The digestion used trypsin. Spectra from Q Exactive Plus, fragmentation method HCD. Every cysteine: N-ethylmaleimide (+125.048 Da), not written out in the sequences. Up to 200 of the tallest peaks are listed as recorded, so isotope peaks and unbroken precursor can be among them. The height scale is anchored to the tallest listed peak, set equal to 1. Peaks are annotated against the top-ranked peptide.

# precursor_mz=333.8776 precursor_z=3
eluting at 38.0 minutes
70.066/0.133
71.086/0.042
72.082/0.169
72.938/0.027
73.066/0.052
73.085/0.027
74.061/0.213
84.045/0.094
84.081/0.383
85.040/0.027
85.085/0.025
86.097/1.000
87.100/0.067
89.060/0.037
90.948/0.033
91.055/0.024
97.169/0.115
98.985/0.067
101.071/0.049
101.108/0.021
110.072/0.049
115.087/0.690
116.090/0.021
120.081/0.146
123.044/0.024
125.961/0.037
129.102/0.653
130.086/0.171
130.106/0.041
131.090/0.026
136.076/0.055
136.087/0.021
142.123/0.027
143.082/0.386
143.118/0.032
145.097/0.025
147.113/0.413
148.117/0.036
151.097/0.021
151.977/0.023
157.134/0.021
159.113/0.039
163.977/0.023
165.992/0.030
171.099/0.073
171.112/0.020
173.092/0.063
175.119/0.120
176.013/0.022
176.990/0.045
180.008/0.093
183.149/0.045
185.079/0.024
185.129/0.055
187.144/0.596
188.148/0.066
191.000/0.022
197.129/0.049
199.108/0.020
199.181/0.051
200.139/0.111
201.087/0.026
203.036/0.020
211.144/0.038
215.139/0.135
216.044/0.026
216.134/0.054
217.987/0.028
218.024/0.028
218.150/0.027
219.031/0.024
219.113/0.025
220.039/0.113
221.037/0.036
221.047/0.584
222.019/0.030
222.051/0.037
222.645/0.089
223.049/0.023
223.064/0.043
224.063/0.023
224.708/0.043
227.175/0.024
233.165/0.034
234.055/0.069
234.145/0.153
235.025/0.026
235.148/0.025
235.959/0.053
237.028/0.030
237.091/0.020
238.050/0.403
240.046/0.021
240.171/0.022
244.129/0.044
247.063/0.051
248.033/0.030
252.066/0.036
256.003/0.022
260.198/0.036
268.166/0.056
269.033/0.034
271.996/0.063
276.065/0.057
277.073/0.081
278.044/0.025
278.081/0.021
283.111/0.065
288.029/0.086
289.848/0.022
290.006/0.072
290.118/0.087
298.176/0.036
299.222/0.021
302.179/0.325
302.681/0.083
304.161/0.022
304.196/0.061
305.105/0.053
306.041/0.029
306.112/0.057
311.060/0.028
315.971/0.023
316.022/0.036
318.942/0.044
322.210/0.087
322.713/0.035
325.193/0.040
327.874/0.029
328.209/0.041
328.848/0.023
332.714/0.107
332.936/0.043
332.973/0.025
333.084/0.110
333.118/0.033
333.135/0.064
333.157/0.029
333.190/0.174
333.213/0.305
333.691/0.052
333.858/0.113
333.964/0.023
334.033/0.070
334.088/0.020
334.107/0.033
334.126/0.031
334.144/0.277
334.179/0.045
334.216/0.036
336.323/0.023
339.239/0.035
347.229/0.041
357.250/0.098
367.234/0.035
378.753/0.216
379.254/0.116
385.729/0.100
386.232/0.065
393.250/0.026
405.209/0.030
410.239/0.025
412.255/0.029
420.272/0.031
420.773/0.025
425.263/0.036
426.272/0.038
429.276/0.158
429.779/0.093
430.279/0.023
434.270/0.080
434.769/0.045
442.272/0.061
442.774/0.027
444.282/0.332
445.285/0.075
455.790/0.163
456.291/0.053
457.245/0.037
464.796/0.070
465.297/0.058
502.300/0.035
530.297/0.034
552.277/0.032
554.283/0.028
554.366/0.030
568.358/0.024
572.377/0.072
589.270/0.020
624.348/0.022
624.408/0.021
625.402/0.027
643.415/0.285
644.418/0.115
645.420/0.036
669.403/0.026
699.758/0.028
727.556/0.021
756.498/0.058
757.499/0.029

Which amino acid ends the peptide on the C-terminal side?
Lysine (K)

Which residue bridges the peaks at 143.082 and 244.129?
Taking the difference yields 101.047, in agreement with threonine (T), residue mass 101.048.

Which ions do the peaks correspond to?
  147.113 y1 +K
  74.061 y1²⁺
  234.145 y2 +S
  347.229 y3 +I
  444.282 y4 +P
  222.645 y4²⁺
  572.377 y5 +K
  643.415 y6 +A
  322.210 y6²⁺
  756.498 y7 +L
  378.753 y7²⁺
  429.276 y8²⁺ +T
  464.796 y9²⁺ +A
  143.082 b2 +AA
  244.129 b3 +T
  129.102 y1-H2O
  130.086 y1-NH3
  426.272 y4-H2O
  554.366 y5-H2O
  625.402 y6-H2O
  420.272 y8-H2O²⁺
  455.790 y9-H2O²⁺
  410.239 b5-H2O
  115.087 a2
  216.134 a3
  327.874 prec-H2O³⁺
  145.097 int. AT-CO
  157.134 int. LA-CO
  173.092 int. AT
  183.149 int. PI-CO
  185.129 int. LA
  187.144 int. TL-CO
  197.129 int. TL-H2O
  200.139 int. AK
  211.144 int. PI
  215.139 int. TL
  298.176 int. PIS
  339.239 int. KPI
  70.066 P immonium
  84.081 K-NH3 immonium
  86.097 L/I immonium
  101.108 K immonium
  85.085 K-NH3 immonium iso1
  87.100 L/I immonium iso1
  116.090 a2 iso1
  130.106 y1-H2O iso1
  131.090 y1-NH3 iso1
  148.117 y1 iso1
  188.148 int. TL-CO iso1
  235.148 y2 iso1
  322.713 y6²⁺ iso1
  379.254 y7²⁺ iso1
  420.773 y8-H2O²⁺ iso1
  429.779 y8²⁺ iso1
  430.279 y8²⁺ iso2
  445.285 y4 iso1
  456.291 y9-H2O²⁺ iso1
  465.297 y9²⁺ iso1
  644.418 y6 iso1
  645.420 y6 iso2
  757.499 y7 iso1

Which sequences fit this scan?
AATLAKPISK
P(correct): 99%

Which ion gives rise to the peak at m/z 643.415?
The ion y6 gives the peak at m/z 643.415; it corresponds to the last 6 residues (AKPISK), charge 1+.

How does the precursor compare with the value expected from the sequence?
Calc. m/z 333.8781, error -1.5 ppm.

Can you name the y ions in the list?
y1, y2, y3, y4, y5, y6, y7, y8 and y9.

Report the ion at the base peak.
Peak m/z 86.097 -> L/I immonium: the immonium ion of leucine or isoleucine.